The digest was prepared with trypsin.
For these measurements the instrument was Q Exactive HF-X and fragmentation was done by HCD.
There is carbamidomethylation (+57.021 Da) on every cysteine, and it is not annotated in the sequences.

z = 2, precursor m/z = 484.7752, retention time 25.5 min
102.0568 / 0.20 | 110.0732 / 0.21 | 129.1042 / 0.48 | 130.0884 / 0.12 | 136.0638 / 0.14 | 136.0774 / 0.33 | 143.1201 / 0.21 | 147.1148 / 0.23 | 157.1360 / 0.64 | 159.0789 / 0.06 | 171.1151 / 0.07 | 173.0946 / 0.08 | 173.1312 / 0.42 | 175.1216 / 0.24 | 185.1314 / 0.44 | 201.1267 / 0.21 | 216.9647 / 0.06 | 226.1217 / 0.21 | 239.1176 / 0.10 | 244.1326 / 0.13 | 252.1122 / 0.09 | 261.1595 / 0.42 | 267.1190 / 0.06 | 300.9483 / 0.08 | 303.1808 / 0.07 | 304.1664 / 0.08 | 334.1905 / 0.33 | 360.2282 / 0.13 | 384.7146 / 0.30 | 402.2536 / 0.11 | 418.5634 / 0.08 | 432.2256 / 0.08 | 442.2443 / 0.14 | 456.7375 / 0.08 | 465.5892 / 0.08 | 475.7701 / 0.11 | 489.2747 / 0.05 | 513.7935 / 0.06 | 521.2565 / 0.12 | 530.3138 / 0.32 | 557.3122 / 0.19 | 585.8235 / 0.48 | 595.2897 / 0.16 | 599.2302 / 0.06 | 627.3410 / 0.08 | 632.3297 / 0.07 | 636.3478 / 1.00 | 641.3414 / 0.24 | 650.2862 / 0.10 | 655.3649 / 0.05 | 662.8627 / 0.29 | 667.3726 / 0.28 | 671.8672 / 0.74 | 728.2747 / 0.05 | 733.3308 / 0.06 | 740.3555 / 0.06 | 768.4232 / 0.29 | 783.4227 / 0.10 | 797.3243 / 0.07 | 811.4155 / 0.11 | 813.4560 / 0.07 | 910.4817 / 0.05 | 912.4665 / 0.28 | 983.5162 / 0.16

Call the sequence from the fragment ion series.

Precursor neutral mass is 967.536 Da (m/z 484.7752, charge state 2+).

From the C-terminus, the y series, with water plus one proton (19.018) as its origin:
y1 175.1216: +156.1038 = R
y2 303.1808: +128.0592 = Q
y3 402.2536: +99.0728 = V
y4 530.3138: +128.0602 = Q
y5 667.3726: +137.0588 = H
y6 768.4232: +101.0506 = T
Going from the last y ion to the whole peptide (MH+): 200.12 = a gap (could be L/I + S, or T + V, in either order)

That gives {200.12}THQVQR; these steps do not settle the rest.

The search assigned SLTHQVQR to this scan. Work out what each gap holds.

SL accounts for the 200.12 gap (calc. 200.116).
Calculated mass 967.520 Da; observed 967.536 Da.

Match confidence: very high
Matched peaks: 175.12 -> y1, 303.18 -> y2, 402.25 -> y3, 530.31 -> y4, 667.37 -> y5, 334.19 -> y5^2+, 768.42 -> y6, 384.71 -> y6^2+, 201.13 -> b2, 173.13 -> a2, 475.77 -> parent-H2O^2+, 110.07 -> Imm-H